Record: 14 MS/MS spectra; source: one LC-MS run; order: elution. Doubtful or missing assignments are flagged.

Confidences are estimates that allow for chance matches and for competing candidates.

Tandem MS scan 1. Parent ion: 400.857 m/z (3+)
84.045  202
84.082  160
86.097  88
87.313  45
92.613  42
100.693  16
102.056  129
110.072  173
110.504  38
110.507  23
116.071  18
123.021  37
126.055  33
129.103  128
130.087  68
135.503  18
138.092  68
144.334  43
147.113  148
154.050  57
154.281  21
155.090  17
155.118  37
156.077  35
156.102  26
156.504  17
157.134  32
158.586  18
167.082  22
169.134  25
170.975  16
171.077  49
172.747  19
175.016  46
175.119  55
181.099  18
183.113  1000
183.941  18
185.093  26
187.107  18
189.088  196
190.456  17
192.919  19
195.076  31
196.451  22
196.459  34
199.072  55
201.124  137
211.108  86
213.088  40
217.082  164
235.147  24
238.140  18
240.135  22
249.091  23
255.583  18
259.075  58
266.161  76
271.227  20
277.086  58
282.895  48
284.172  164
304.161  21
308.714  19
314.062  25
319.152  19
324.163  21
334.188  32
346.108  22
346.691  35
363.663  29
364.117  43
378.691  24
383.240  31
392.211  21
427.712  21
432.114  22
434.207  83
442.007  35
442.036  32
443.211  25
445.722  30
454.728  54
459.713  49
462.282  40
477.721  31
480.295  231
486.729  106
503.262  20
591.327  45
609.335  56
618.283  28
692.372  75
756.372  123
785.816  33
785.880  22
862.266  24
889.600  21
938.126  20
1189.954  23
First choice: EVSEM(+15.99)EPVHK (almost certain, 99%)
Labelled peaks:
immonium E-18 84.045
immonium K-17 84.082
a1 102.056
immonium H 110.072
y1-18 129.103
y1-17 130.087
y1 147.113
a2 201.124
b2-18 211.108
y2-18 266.161
y2 284.172
internal PVH 334.188
internal SEM(+15.99)-18 346.108
y6-64(2+) 346.691
internal SEM(+15.99) 364.117
y6(2+) 378.691
y3 383.240
y7-18(2+) 434.207
y7(2+) 443.211
y8-64(2+) 454.728
y4-18 462.282
y8-18(2+) 477.721
y4 480.295
y8(2+) 486.729
y5-18 591.327
y5 609.335
y6-64 692.372
y6 756.372

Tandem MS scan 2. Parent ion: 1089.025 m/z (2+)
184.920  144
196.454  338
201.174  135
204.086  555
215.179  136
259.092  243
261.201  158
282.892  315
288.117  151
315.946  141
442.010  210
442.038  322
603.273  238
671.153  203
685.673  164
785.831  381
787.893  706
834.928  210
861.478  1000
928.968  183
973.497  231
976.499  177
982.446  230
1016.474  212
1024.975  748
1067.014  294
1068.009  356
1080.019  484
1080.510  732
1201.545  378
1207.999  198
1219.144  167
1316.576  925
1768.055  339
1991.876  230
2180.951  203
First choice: VPNYEPRETDDTRQVETK (about even, 60%) or something else (about even, 40%)
Labelled peaks:
b5 603.273
y13(2+) 787.893
y7 861.478
y8 976.499
y16-17(2+) 982.446
precursor-18(2+) 1080.019
precursor-17(2+) 1080.510
b10 1201.545
b11 1316.576

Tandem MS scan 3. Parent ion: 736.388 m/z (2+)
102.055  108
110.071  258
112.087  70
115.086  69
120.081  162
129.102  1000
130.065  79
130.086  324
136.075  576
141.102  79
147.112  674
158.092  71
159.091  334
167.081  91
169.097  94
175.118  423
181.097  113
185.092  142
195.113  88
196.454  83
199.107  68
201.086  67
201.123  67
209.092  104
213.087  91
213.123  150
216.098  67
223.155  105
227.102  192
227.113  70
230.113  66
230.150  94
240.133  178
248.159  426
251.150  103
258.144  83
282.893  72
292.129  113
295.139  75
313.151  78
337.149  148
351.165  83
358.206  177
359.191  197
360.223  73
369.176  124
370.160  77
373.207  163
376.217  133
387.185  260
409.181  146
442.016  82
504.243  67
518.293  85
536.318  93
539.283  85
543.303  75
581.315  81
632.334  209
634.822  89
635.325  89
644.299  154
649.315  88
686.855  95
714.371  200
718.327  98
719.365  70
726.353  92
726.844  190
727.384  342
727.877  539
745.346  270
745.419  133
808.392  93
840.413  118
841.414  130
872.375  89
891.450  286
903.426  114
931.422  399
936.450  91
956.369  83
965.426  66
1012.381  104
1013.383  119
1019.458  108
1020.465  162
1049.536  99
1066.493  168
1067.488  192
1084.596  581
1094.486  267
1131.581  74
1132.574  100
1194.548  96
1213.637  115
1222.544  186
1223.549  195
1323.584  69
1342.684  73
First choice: VSHTRPEEITFR (highly likely, 90%)
Labelled peaks:
immonium E 102.055
immonium H 110.071
immonium R-17 112.087
immonium F 120.081
y1-17 158.092
b2-18 169.097
y1 175.118
y4 536.318
b5 581.315
y10-17(2+) 634.822
y10-17(2+) iso1 635.325
y11(2+) 686.855
precursor-18(2+) 727.384
precursor-17(2+) 727.877
y7 891.450
b8 936.450
b9 1049.536
y9-17 1131.581
b10-18 1132.574

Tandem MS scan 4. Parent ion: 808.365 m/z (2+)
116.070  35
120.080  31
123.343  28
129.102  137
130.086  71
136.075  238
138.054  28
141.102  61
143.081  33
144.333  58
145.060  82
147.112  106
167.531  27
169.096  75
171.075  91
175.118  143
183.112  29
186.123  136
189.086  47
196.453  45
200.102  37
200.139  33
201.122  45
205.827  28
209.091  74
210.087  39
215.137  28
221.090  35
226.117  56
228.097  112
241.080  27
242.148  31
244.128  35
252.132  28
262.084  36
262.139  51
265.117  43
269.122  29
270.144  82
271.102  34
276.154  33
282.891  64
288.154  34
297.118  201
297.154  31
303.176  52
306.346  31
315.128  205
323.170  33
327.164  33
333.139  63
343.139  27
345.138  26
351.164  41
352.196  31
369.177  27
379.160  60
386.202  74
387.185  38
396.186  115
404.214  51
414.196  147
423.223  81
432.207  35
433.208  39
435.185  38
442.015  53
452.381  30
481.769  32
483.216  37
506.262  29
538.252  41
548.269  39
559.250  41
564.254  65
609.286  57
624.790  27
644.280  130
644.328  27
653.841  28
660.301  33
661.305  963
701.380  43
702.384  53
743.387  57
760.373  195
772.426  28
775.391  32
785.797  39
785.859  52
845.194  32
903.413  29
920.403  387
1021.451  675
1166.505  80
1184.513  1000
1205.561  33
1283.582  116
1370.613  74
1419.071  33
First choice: GSTSVYTC(+57.02)VPC(+57.02)TQR (almost certain, 99%)
Labelled peaks:
immonium Y 136.075
b2 145.060
internal ST-18 171.075
y1 175.118
internal ST 189.086
b3-18 228.097
internal TC(+57.02) 262.084
internal YT 265.117
internal TSV-18 270.144
internal TSV 288.154
y2 303.176
b4-18 315.128
b4 333.139
a5 404.214
b5-18 414.196
b5 432.207
y4 564.254
y5-17 644.280
y5 661.305
y6 760.373
y7 920.403
y8 1021.451
y9-18 1166.505
y9 1184.513
y10 1283.582
y11 1370.613

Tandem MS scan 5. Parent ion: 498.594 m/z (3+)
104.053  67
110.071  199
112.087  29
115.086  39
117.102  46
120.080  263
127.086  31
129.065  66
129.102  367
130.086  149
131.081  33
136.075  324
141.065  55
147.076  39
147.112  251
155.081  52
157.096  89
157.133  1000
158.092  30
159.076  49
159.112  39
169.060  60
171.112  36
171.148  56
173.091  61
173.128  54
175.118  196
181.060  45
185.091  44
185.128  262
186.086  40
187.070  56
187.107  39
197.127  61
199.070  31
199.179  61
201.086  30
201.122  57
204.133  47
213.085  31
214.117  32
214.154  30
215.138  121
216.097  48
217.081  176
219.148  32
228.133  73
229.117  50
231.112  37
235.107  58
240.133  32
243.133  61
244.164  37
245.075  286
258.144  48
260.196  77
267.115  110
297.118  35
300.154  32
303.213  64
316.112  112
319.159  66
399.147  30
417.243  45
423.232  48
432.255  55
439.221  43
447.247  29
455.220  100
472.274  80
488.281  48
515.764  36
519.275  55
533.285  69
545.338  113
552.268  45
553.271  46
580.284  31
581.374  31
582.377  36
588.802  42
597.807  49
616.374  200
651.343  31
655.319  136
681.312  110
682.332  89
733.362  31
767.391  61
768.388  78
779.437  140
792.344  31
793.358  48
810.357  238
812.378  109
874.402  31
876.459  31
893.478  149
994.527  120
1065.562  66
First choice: ALDEATNYALERK (almost certain, 99%)
Labelled peaks:
immonium R-17 112.087
y1-18 129.102
y1-17 130.086
immonium Y 136.075
y1 147.112
a2 157.133
b2 185.128
b3 300.154
y2 303.213
internal DEA 316.112
y3 432.255
y7(2+) 447.247
y9(2+) 533.285
y4 545.338
y10-18(2+) 588.802
y10(2+) 597.807
y5 616.374
y11(2+) 655.319
y6 779.437
y7-17 876.459
y7 893.478
y8 994.527
y9 1065.562

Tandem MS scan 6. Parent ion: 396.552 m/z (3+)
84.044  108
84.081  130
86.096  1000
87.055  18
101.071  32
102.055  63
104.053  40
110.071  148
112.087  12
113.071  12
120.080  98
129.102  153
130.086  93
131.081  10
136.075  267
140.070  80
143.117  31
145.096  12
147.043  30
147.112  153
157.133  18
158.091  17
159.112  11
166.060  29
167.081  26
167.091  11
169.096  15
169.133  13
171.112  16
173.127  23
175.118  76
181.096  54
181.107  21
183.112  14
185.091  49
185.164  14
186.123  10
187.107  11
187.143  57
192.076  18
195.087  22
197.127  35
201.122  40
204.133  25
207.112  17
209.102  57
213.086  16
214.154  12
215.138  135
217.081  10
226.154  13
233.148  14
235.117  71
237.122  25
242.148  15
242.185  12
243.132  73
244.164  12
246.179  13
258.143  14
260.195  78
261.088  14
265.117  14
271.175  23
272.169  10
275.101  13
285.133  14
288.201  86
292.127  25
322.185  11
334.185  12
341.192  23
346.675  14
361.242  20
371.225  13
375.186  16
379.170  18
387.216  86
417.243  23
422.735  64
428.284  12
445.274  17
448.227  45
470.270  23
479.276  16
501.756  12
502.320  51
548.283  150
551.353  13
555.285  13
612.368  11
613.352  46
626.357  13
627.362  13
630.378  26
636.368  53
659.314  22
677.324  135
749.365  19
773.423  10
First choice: ETLAHFQTLK (almost certain, 99%)
Labelled peaks:
immonium E-18 84.044
immonium K-17 84.081
immonium L/I 86.096
immonium Q 101.071
a1 102.055
immonium H 110.071
immonium F 120.080
y1-18 129.102
y1-17 130.086
y1 147.112
b2-18 213.086
y2-18 242.185
y2 260.195
internal LAH 322.185
y3 361.242
y6(2+) 387.216
y7(2+) 422.735
y8-18(2+) 470.270
y8(2+) 479.276
y5 636.368
y6 773.423

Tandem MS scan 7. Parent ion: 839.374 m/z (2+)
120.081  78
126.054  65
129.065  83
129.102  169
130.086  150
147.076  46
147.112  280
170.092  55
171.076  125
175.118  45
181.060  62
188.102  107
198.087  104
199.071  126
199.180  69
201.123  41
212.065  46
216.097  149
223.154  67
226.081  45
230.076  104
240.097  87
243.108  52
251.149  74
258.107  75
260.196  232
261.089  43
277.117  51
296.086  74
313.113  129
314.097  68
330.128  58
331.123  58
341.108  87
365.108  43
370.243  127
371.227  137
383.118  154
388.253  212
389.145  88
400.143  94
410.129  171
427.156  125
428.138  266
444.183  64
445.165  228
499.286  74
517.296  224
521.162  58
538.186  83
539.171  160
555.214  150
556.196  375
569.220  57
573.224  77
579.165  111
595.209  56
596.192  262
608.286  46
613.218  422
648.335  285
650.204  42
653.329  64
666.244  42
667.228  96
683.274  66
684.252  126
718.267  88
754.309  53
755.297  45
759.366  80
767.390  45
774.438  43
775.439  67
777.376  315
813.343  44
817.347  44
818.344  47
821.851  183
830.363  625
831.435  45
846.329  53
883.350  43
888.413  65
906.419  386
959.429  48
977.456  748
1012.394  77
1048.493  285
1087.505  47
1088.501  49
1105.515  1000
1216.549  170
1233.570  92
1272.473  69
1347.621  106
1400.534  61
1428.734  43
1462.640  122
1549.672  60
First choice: QSDNQGAAEEMEQLK (almost certain, 99%)
Labelled peaks:
internal GA 129.065
y1-18 129.102
y1-17 130.086
y1 147.112
a2 188.102
b2-18 198.087
b2-17 199.071
b2 216.097
internal DN 230.076
internal EQ-18 240.097
internal NQ 243.108
internal EQ 258.107
y2 260.196
internal EM 261.089
b3-18 313.113
b3-17 314.097
internal AEE 330.128
b3 331.123
y3-18 370.243
y3-17 371.227
y3 388.253
internal MEQ 389.145
b4-18 427.156
b4-17 428.138
b4 445.165
y4-18 499.286
y4 517.296
b5-18 555.214
b5-17 556.196
b5 573.224
y11-18(2+) 608.286
b6-17 613.218
y5 648.335
b7-18 683.274
b7-17 684.252
b8-18 754.309
b8-17 755.297
y6-18 759.366
y6 777.376
precursor-18(2+) 830.363
b9-18 883.350
y7-18 888.413
y7 906.419
y8 977.456
b10-18 1012.394
y9 1048.493
y10-18 1087.505
y10-18 iso1 1088.501
y10 1105.515
y11-17 1216.549
y11 1233.570
b12-18 1272.473
y12 1347.621
b13-18 1400.534
y13 1462.640
y14 1549.672

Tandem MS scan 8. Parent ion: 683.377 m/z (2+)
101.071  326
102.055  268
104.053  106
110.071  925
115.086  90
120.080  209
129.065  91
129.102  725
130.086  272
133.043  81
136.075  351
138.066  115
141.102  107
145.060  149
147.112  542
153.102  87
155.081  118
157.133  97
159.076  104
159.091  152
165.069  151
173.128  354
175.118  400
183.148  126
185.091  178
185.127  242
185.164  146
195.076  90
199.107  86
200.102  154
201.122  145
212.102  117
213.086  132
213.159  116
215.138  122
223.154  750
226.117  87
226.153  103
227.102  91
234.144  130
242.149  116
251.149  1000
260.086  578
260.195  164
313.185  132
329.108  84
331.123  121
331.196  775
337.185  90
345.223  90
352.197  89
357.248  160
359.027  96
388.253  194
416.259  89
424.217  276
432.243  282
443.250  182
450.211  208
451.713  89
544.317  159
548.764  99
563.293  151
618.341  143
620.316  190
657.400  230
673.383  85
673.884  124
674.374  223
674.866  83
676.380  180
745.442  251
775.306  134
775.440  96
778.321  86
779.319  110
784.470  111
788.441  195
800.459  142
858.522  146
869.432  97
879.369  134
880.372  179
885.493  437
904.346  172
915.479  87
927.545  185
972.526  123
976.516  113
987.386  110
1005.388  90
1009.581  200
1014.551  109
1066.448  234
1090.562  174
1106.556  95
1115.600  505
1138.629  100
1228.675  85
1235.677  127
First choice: HLTVDGANGIGALK (almost certain, 99%)
Labelled peaks:
immonium H 110.071
y1-18 129.102
y1-17 130.086
y1 147.112
a2 223.154
internal IGA 242.149
b2 251.149
y2 260.195
b3 352.197
y4 388.253
precursor-18(2+) 674.374
precursor-17(2+) 674.866
y9 800.459
y10 915.479
y11 1014.551
b12 1106.556
y12 1115.600
y13 1228.675
Likely also present: KGTDDEEETASPMLQIQR [z=3] - y1 175.118, y3 416.259, y4 544.317, y5 657.400, b7 775.306, y6 788.441, y7 885.493, b8 904.346, y8 972.526

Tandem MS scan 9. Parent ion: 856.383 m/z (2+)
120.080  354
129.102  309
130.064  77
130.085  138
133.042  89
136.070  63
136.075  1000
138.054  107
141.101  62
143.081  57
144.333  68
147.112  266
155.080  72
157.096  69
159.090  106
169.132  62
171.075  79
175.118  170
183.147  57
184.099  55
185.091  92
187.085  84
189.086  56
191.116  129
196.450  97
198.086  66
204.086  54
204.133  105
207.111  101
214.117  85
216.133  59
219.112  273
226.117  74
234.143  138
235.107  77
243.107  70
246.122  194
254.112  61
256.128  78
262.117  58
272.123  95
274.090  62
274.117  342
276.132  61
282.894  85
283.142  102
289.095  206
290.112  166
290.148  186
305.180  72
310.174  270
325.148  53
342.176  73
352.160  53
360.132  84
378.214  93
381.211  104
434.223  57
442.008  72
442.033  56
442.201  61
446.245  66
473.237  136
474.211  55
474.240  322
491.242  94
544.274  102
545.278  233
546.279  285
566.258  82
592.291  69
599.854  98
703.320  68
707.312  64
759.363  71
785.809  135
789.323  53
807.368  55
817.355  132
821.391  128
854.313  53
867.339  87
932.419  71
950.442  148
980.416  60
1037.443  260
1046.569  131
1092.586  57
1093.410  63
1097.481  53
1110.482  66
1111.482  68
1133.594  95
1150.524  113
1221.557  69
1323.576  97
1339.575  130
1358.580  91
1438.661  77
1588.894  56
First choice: SWVNQM(+15.99)ETQTGEASK (almost certain, 99%)
Labelled peaks:
y1-18 129.102
y1-17 130.085
y1 147.112
immonium W 159.090
y2-18 216.133
y2 234.143
a2 246.122
b2 274.117
y3 305.180
internal VNQ 342.176
y7-17(2+) 352.160
y4 434.223
y5-18 473.237
y5-17 474.211
y5 491.242
y6 592.291
y7-17 703.320
y8 821.391
y9-18 932.419
y9 950.442
y10 1097.481
y12 1339.575

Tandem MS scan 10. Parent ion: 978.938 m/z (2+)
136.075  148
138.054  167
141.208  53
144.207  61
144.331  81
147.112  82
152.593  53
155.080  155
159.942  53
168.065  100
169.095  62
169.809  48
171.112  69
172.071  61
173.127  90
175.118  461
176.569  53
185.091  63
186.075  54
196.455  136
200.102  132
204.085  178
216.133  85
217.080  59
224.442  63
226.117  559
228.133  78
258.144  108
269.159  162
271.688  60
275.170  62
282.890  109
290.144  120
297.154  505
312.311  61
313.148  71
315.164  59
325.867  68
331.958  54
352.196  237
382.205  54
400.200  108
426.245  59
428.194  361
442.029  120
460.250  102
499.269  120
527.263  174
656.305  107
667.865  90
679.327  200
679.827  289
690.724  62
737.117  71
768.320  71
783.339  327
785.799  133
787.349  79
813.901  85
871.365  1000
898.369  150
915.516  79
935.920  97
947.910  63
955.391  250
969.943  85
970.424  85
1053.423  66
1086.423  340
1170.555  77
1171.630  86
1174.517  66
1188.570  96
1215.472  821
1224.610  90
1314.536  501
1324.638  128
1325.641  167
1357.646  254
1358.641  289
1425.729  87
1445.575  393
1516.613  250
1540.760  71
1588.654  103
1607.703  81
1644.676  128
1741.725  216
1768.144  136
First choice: SKPGAAMVEMGDC(+57.02)YAVDR (almost certain, 99%)
Labelled peaks:
immonium Y 136.075
internal PG 155.080
internal AV 171.112
y1 175.118
internal GAA 200.102
b2 216.133
internal PGA 226.117
y2 290.144
internal PGAA 297.154
b4-18 352.196
internal PGAAM 428.194
y4 460.250
internal PGAAMV 527.263
y6 783.339
y16(2+) 871.365
y7 898.369
y8 955.391
precursor-17(2+) 970.424
y9 1086.423
b12 1174.517
y10 1215.472
y11 1314.536
y12 1445.575
y13 1516.613
y15 1644.676
y16 1741.725

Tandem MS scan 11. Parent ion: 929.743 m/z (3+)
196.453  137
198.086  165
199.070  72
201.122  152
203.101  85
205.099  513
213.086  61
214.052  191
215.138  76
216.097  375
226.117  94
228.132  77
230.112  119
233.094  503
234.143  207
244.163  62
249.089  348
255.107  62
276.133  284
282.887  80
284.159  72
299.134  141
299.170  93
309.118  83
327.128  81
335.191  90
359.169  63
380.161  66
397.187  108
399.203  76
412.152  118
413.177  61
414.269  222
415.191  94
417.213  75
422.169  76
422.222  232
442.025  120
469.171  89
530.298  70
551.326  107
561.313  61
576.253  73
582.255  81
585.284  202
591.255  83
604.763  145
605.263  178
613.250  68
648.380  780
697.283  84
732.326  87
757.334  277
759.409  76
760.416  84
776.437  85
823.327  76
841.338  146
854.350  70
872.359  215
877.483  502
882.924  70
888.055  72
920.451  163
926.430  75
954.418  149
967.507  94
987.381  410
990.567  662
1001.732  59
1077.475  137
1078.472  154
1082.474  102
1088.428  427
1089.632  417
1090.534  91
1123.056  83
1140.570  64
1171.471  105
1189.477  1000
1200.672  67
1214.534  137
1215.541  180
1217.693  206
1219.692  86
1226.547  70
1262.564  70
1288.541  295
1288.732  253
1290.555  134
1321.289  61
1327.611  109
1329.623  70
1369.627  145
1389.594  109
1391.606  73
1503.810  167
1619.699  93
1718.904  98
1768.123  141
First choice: TM(+15.99)YGLDSGIQSGATTVTTDDGDYSTSK (almost certain, 99%)
Labelled peaks:
internal SGA-18 198.086
y4-17(2+) 203.101
internal SGA 216.097
internal GAT 230.112
y2 234.143
b2 249.089
internal GIQ 299.170
y3 335.191
b3 412.152
y4 422.222
b4 469.171
b5 582.255
y5 585.284
b6 697.283
y7 757.334
b8-18 823.327
b8 841.338
y8-18 854.350
y8 872.359
b9 954.418
y9 987.381
b10 1082.474
y10 1088.428
y11-18 1171.471
y11 1189.477
y12 1288.541
y13 1389.594

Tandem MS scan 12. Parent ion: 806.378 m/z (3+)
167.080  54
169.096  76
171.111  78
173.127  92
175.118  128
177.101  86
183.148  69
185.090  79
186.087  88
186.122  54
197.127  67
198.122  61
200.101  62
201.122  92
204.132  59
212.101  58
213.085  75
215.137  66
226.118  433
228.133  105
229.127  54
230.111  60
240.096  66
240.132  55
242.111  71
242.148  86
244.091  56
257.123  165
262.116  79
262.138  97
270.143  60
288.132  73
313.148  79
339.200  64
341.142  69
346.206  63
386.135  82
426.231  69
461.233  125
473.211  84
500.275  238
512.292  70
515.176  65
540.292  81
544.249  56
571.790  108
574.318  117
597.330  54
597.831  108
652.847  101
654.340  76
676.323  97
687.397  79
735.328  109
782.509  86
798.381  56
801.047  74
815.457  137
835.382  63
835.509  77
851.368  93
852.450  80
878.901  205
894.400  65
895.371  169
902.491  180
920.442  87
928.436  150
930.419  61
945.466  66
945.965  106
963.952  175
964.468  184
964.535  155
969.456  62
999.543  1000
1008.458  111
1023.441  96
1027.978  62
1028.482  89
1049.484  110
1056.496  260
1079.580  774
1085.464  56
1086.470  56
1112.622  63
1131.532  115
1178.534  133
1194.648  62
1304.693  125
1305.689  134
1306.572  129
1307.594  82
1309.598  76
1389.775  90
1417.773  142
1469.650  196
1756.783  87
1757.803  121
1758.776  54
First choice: TGFGGAAVSSLYQEEMIREEDK (almost certain, 99%)
Labelled peaks:
y2 262.138
b3-18 288.132
b6-18 473.211
b7-18 544.249
y5 676.323
y11(2+) 735.328
b10 835.382
y14(2+) 878.901
y7 920.442
y15(2+) 928.436
y16(2+) 963.952
y18(2+) 1027.978
y18(2+) iso1 1028.482
y8 1049.484
y19(2+) 1056.496
y9 1178.534
y10 1306.572
y11 1469.650
y14 1756.783
Likely also present: VQQRPLLEDPQLPSGALIDQAK [z=3] - b2 228.133, y3 346.206, y4 461.233, b4 512.292, y5 574.318, y6 687.397, y8 815.457, b7 835.509, y9 902.491, y10 999.543, b9 1079.580, y11 1112.622, b11 1304.693, b12 1417.773

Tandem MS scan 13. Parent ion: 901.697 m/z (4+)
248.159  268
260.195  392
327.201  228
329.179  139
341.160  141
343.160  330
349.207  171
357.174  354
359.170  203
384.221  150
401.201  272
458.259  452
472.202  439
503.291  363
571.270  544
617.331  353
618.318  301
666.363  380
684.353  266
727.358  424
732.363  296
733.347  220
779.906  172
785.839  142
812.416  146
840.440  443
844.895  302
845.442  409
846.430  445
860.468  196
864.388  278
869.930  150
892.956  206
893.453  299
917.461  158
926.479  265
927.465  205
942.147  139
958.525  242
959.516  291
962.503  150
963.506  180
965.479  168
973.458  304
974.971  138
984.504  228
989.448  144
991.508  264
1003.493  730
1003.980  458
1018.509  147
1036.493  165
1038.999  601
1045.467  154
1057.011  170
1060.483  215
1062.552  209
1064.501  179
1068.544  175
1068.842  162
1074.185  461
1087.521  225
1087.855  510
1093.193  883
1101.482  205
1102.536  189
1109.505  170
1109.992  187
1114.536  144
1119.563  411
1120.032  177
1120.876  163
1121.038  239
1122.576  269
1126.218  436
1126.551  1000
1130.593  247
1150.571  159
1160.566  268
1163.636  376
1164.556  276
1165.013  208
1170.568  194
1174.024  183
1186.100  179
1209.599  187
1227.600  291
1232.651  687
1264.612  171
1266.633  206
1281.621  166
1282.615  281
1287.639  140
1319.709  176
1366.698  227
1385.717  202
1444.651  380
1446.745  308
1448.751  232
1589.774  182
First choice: LNVGPNDDRVSVVQYSRDPEVNFYLNTYTTK (almost certain, 99%)
Labelled peaks:
y2 248.159
b3 327.201
internal LNT 329.179
internal EVN 343.160
y3 349.207
b4 384.221
y6 727.358
y7 840.440
y24(3+) 965.479
y8 1003.493
y27(3+) 1074.185
y28(3+) 1093.193
y18(2+) 1120.032
b20(2+) 1121.038
y29(3+) 1126.218
y29(3+) iso1 1126.551
y9 1150.571
y19-18(2+) 1160.566
b21(2+) 1170.568
b22(2+) 1227.600
y10 1264.612
b12 1266.633
y13 1589.774

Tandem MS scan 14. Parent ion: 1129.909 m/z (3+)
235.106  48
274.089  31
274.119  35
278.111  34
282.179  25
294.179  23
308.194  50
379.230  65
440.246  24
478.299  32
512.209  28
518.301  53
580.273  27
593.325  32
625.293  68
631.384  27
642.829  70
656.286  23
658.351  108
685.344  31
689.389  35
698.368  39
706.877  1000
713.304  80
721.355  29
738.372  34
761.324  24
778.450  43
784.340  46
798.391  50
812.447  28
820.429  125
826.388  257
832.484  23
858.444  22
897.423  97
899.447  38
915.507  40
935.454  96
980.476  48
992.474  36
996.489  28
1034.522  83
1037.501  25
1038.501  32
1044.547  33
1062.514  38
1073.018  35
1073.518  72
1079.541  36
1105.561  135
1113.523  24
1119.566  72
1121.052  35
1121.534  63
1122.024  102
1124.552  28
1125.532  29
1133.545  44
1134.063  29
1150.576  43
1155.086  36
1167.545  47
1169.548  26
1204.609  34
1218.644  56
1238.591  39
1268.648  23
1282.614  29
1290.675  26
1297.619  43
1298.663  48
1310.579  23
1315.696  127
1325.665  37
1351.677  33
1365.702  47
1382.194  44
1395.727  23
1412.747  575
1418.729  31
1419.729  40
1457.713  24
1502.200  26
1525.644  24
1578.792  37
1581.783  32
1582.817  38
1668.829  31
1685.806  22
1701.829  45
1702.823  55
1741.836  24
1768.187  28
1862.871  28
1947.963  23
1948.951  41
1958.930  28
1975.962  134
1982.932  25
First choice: AYYNLLNQVAPKGDEEGIPPIAVDMSGLREK (almost certain, 99%)
Labelled peaks:
b2 235.106
internal YN 278.111
internal PIA 282.179
internal IPP 308.194
internal PPIA 379.230
internal PPIAV 478.299
b4 512.209
internal PPIAVD 593.325
b5 625.293
internal PKGDEE 656.286
y12(2+) 658.351
y6 689.389
y13-17(2+) 698.368
y13(2+) 706.877
b6-17 721.355
b6 738.372
y7 820.429
y8 935.454
b8 980.476
y9 1034.522
b9-17 1062.514
b9 1079.541
y10 1105.561
y21(2+) 1119.566
b10-17 1133.545
b10 1150.576
y22(2+) 1155.086
y23(2+) 1204.609
y11 1218.644
y24(2+) 1268.648
y12-17 1298.663
y12 1315.696
y25(2+) 1325.665
y13-17 1395.727
y13 1412.747
b17 1862.871
a18 1947.963
a18 iso1 1948.951
b18-17 1958.930
b18 1975.962

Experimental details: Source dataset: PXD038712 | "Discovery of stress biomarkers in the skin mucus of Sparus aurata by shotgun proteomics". Sample organism: Sparus aurata. Experimental condition: material: skin mucus; treatment: hypoxia. Digestion: trypsin. The instrument was Q Exactive.